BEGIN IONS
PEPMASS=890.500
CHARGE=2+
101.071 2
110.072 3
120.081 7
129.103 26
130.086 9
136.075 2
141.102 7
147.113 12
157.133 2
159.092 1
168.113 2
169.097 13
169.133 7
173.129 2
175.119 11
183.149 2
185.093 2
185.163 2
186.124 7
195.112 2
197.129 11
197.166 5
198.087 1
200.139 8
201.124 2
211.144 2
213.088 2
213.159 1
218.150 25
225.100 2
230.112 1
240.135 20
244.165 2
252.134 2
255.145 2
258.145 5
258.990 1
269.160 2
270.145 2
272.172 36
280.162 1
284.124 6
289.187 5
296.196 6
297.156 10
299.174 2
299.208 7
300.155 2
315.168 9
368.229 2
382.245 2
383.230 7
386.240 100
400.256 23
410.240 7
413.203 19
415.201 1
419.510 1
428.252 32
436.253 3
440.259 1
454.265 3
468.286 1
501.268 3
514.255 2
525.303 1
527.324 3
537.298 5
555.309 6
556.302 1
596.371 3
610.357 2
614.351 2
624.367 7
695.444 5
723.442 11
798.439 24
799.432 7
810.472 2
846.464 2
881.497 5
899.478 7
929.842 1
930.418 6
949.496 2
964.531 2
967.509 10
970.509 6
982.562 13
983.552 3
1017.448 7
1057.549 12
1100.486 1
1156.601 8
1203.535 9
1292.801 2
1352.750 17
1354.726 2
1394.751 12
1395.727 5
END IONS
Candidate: KGELPVVSATPSLDPAAK
Match confidence: very high, 99%
Lower-ranked matches: none
Modifications: none; Formula: C79H134N20O26; Calculated monoisotopic mass: 1778.9778 Da; Explained intensity: 73%; Bonds covered: 15 of 17; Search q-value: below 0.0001; Precursor neutral mass: 1778.985 Da
Peak labels:
147.113	y1
218.150	y2
289.187	y3
386.240	y4
501.268	y5
614.351	y6
798.439	y8
899.478	y9
970.509	y10
1057.549	y11
1156.601	y12
1352.750	y14
186.124	b2
315.168	b3
428.252	b4
525.303	b5
624.367	b6
723.442	b7
810.472	b8
881.497	b9
982.562	b10
1394.751	b14
129.103	y1-H2O
130.086	y1-NH3
200.139	y2-H2O
201.124	y2-NH3
368.229	y4-H2O
168.113	b2-H2O
169.097	b2-NH3
297.156	b3-H2O
410.240	b4-H2O
964.531	b10-H2O
400.256	a4
695.444	a7
169.133	internal PV-CO
183.149	internal LP-CO
185.093	internal PS
197.129	internal PV
211.144	internal LP
213.088	internal DP
240.135	internal PAA
252.134	internal ATP-H2O
258.145	internal VSA
270.145	internal ATP
284.124	internal DPA
296.196	internal PVV
300.155	internal GEL
383.230	internal PVVS
413.203	internal PSLD
454.265	internal PVVSA

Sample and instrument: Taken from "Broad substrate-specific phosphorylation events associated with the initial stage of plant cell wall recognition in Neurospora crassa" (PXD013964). This one is from Neurospora crassa. The sample: strain: FGSC 2489; genotype: wild type; medium: Vogel's salts, pre-grown on 2% sucrose; treatment: D-galacturonic acid + L-rhamnose; dose: 1 mM each; time: 2 minute. Digest: trypsin. Instrument = Q Exactive.